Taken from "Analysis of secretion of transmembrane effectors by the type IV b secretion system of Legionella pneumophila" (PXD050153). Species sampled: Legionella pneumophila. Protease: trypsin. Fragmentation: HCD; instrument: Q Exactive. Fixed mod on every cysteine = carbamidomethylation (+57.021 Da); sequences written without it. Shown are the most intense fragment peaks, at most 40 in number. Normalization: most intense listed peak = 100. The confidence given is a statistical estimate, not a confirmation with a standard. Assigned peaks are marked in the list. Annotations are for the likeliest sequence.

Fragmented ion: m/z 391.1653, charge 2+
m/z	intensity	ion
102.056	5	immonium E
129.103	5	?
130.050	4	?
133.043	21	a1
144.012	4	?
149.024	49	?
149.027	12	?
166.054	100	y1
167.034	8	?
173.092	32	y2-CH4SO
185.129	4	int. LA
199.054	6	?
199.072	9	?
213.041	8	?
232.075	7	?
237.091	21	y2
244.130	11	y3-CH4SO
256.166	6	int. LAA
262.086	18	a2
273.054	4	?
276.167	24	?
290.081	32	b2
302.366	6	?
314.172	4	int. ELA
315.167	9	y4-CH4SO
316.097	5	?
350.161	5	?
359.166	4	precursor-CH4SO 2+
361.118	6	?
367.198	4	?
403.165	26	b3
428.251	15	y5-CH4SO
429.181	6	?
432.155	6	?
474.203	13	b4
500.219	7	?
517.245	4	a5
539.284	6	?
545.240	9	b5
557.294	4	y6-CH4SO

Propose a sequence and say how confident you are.
CELAAAM[Oxidation]
How sure: 99%